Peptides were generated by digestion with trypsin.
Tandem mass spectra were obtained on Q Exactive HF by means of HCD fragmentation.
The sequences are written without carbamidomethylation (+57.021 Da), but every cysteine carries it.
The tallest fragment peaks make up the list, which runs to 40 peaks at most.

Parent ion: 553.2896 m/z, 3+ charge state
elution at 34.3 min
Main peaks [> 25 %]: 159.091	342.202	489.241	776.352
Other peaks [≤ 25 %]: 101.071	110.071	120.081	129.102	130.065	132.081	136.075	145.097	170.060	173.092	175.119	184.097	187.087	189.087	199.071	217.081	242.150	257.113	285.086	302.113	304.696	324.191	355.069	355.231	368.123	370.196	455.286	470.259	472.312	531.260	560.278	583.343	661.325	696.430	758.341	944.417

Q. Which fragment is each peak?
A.
- Imm-W, 159.091
- b2+, 342.202
- y4+, 489.241
- y7+, 776.352
- y6+, 661.325
- y5+, 560.278
- b4+, 583.343
- y1+, 175.119
- b3+, 455.286
- LQ internal, 242.150
- b5+, 696.430
- K(+100.02)LQ internal, 470.259
- y7-H2O+, 758.341
- b2-H2O+, 324.191
- LQI internal, 355.231
- WD internal, 302.113
- TA internal, 173.092
- TA-CO internal, 145.097
- DT internal, 217.081
- Imm-Q, 101.071
- DT-CO internal, 189.087
- DT-H2O internal, 199.071
- y8-H2O+, 944.417

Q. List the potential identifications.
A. IK(+100.02)LQIWDTAGQER (90%)